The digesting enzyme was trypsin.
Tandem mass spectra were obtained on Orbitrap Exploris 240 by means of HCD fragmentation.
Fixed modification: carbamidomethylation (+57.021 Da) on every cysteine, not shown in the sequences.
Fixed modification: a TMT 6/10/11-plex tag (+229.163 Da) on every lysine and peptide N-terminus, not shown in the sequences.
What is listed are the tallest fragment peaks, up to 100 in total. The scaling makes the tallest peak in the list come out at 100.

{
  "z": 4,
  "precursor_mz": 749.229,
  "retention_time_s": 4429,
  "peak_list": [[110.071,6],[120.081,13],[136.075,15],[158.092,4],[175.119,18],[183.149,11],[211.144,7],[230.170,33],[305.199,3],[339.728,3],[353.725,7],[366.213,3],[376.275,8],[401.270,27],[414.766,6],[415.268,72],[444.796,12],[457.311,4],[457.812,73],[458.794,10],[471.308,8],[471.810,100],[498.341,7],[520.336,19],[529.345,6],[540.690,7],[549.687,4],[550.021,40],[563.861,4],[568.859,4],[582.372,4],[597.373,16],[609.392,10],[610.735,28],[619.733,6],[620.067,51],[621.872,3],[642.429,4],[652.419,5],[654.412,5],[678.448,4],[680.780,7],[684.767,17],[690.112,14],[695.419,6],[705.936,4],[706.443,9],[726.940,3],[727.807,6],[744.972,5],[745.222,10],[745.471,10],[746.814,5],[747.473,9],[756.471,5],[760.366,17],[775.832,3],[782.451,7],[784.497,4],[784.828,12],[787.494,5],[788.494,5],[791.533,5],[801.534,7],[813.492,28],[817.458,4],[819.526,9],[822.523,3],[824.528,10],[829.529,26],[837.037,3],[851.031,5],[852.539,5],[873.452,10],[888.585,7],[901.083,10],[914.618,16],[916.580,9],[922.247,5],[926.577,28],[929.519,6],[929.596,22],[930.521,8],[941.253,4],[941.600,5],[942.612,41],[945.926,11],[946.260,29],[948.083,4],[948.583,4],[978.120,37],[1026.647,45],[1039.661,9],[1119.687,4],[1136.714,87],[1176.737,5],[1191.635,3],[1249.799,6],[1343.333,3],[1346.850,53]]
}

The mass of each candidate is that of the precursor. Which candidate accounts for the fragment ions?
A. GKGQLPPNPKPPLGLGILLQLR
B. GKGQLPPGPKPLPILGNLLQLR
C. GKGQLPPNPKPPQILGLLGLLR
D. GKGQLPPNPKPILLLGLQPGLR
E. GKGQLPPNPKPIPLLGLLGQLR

B: GKGQLPPGPKPLPILGNLLQLR. b and y ions matched to peaks: 20 for A, 33 for B, 15 for C, 15 for D and 17 for E.

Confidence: confident
Peak annotations: 158.092: y1-NH3, 175.119: y1, 183.149: internal LP-CO, 211.144: internal LP, 230.170: whole tag, 415.268: b4(2+), 471.810: b5(2+), 520.336: b6(2+), 529.345: y4, 550.021: b10(3+), 568.859: b7(2+), 582.372: b11(3+), 597.373: b8(2+), 609.392: internal PGPK, 620.067: b12(3+), 642.429: y5, 652.419: b13(3+), 684.767: y17(3+), 690.112: b14(3+), 706.443: internal PPGPK, 727.807: b15(3+), 744.972: parent-NH3(4+), 745.222: parent-NH3(4+) 13C, 745.471: parent-NH3(4+) 13C2, 746.814: b16(3+), 756.471: y6, 784.828: b17(3+), 801.534: a4, 813.492: y7, 819.526: internal PGPKPL, 822.523: b18(3+), 824.528: b10(2+), 829.529: b4, 901.083: y14(2+), 914.618: a5, 926.577: y8, 929.596: b12(2+), 942.612: b5, 978.120: b13(2+), 1026.647: y17(2+), 1039.661: b6, 1119.687: b7-NH3, 1136.714: b7, 1176.737: b17(2+), 1249.799: y11, 1346.850: y12